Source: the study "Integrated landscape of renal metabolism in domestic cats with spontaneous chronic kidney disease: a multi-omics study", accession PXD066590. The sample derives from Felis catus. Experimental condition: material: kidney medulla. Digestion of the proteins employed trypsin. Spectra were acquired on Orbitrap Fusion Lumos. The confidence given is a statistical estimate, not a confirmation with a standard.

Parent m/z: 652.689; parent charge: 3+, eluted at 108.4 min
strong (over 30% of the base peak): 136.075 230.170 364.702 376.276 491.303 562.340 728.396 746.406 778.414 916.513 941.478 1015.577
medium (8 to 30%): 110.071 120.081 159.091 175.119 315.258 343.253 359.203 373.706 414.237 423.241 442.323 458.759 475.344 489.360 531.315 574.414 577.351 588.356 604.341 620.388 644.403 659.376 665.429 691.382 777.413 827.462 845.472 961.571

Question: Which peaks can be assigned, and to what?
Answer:
376.276: y(1)
491.303: y(2)
562.340: y(3)
691.382: y(4)
778.414: y(5)
941.478: y(6)
531.315: b(3)
659.376: b(4)
746.406: b(5)
845.472: b(6)
916.513: b(7)
1015.577: b(8)
728.396: b(5)-H2O
827.462: b(6)-H2O
136.075: immonium Y
230.170: cleaved tag

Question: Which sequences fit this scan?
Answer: [+229.1629]-MGIQSVAVYSEADK[+229.1629], 0.99